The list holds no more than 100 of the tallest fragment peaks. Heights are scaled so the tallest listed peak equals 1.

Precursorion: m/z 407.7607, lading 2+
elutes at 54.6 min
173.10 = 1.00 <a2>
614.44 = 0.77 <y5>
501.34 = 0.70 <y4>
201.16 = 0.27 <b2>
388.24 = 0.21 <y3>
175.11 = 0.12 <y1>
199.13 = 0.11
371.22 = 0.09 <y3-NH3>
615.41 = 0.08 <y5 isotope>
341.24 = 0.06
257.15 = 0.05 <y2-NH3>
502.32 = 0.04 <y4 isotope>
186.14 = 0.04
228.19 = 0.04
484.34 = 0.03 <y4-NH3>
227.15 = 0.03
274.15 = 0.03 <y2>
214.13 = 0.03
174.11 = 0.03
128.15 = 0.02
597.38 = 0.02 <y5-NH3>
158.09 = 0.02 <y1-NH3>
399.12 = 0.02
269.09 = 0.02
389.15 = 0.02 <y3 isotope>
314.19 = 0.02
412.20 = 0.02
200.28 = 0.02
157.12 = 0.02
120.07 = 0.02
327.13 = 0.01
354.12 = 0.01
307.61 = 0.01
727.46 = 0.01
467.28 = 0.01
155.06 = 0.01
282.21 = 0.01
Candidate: SLILNVR
Assignment confidence: 50%
Other contenders: SIILNVR (confidence 50%)
Leucine and isoleucine cannot be told apart here.
Observed mass: 813.507 Da

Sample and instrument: Organisms in this study: Rhizobium sp. Leaf68 and Sphingomonas sp. Leaf257. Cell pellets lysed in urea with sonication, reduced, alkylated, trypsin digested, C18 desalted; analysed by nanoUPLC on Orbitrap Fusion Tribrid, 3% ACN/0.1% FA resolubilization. Proteins were subjected to digestion with trypsin. Mass spectrometer: Orbitrap Fusion. Fragmentation method: HCD. Fragments were measured at unit resolution, so match them within 0.5 m/z.